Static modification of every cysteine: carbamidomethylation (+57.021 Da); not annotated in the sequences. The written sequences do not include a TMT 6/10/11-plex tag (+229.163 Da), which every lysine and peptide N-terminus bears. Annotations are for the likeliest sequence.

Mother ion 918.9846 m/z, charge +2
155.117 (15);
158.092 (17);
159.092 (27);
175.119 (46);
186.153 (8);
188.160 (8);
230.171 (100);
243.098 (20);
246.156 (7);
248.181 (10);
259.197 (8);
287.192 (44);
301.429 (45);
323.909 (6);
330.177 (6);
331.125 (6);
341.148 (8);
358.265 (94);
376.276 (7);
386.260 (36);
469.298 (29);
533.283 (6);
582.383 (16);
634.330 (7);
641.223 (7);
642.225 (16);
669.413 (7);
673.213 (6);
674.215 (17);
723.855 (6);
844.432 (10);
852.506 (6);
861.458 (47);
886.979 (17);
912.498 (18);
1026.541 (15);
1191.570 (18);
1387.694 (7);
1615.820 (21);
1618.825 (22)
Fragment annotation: {"158.092": "y1-NH3+", "159.092": "W immonium", "175.119": "y1+", "230.171": "cleaved tag", "246.156": "y2+", "259.197": "a1+", "287.192": "b1+", "330.177": "y3-NH3+", "331.125": "int(SQD)", "358.265": "a2+", "386.260": "b2+", "469.298": "b3-CH4SO+", "533.283": "y4+", "582.383": "b4-CH4SO+", "634.330": "y5+", "669.413": "b5-CH4SO+", "886.979": "parent-CH4SO++", "912.498": "b7-CH4SO+", "1026.541": "b8-CH4SO+", "1191.570": "y10+", "1387.694": "y12-CH4SO+"}
Sequence: GVM[+15.9949]LSQDNITWTAR, 0.90
Modified residues: oxidation on M3; Formula: C76[13C]4H130N21[15N]O25S; Precursor mass error: +7.8 ppm; Bonds covered: 7 of 13; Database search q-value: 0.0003; Measured neutral mass: 1835.955 Da; Order not shown by the fragments: M3-L4, S5-I9, W11-T12

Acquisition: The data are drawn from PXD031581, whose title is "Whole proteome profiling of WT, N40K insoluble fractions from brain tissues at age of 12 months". The biological source of the sample is Mus musculus. The sample: run type: fraction series; material: hippocampus; time: 12 months of age; extract: RIPA-insoluble fraction (8 M urea, 2% SDS); tmt mix: wild type and N40K transgenic; fraction: 15. Proteolytic enzyme: trypsin. MS instrument: Q Exactive HF | fragmentation: HCD.